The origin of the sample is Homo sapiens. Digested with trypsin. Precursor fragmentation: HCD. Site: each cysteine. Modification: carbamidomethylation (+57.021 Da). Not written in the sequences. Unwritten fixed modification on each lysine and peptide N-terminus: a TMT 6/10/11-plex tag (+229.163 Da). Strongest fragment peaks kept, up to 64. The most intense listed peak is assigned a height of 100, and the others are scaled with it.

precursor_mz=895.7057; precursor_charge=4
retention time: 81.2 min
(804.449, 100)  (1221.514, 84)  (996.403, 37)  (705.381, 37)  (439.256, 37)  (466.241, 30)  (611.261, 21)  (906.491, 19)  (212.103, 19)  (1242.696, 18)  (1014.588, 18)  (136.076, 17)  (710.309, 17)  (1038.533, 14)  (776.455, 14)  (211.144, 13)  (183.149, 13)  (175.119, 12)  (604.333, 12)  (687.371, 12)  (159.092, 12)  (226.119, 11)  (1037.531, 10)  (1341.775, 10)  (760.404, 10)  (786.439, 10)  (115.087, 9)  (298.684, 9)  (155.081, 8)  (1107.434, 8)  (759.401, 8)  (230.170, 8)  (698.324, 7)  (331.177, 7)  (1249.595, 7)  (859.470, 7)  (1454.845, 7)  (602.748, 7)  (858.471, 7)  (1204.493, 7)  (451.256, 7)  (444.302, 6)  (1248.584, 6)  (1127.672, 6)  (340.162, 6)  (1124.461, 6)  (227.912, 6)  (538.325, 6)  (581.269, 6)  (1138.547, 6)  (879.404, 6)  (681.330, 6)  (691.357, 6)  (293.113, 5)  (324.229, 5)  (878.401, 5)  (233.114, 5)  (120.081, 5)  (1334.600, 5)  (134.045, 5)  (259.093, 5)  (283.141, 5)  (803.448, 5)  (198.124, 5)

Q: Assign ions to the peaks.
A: y1 +R = 175.119 | y4 +GYA = 466.241 | y5 +D = 581.269 | y6 +E = 710.309 | y10 = 996.403 | y11 +Q = 1124.461 | y12 +P = 1221.514 | y12 2+ = 611.261 | y13 +I = 1334.600 | b2 +TI = 444.302 | b3 +C = 604.333 | b4 +T = 705.381 | b5 +V = 804.449 | b7 +PL = 1014.588 | b8 +I = 1127.672 | b9 +D = 1242.696 | b10 +V = 1341.775 | b11 +I = 1454.845 | y11-NH3 = 1107.434 | y12-NH3 = 1204.493 | y12-NH3 2+ = 602.748 | b4-H2O = 687.371 | b5-H2O = 786.439 | a5 = 776.455 | internal PL-CO = 183.149 | internal PQ-CO = 198.124 | internal PL = 211.144 | internal PQ = 226.119 | internal PQG = 283.141 | internal YE = 293.113 | internal PLI = 324.229 | internal PQGG = 340.162 | internal PLID = 439.256 | internal PLIDV = 538.325 | Y immonium = 136.076 | whole tag = 230.170

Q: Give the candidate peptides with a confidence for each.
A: TICTVPLIDVINGNTYEIIPQGGGDEDGYAR
Certainty: confident, 99%

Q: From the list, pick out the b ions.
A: b2, b3, b4, b5, b7, b8, b9, b10 and b11.

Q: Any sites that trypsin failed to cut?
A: The peptide contains none.

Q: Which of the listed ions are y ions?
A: y1, y4, y5, y6, y10, y11, y12 and y13.

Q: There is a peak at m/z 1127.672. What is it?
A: m/z 1127.672 is b8: the first 8 residues (TICTVPLI), charge 1+.